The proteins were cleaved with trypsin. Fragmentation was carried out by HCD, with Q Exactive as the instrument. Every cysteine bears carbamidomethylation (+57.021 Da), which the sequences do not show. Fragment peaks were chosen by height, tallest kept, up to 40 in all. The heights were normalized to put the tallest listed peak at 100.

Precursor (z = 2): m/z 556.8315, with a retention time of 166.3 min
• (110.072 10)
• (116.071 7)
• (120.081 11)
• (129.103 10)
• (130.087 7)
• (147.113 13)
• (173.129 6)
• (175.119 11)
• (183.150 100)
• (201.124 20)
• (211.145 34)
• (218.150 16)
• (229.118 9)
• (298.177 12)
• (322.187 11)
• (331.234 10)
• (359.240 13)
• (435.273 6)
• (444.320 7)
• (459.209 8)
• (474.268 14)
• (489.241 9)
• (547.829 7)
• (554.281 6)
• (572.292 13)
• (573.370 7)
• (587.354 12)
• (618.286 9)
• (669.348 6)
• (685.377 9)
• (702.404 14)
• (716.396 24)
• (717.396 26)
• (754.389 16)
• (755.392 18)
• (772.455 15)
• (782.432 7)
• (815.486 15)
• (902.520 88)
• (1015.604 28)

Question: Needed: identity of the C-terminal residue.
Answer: K (lysine).

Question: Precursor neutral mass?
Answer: A neutral mass of 1111.648 Da follows from (m/z − 1.00728) × 2.

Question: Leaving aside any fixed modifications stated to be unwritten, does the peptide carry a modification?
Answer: No, there is none to report.

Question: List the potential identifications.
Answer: PLSLEELLAK, 99%

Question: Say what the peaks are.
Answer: y1-18 at 129.103, y1-17 at 130.087, y1 at 147.113, a2 at 183.150, y2-17 at 201.124, b2 at 211.145, y2 at 218.150, b3 at 298.177, y3 at 331.234, y4 at 444.320, int. SLEE at 459.209, precursor-18^2+ at 547.829, b6 at 669.348, y6-17 at 685.377, y6 at 702.404, b7 at 782.432, y7 at 815.486, y8 at 902.520, y9 at 1015.604

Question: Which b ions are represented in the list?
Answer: b2, b3, b6 and b7.

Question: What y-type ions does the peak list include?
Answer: y1, y2, y3, y4, y6, y7, y8 and y9.

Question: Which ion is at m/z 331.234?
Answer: The signal at m/z 331.234 corresponds to y3, namely the last 3 residues (LAK), charge 1+.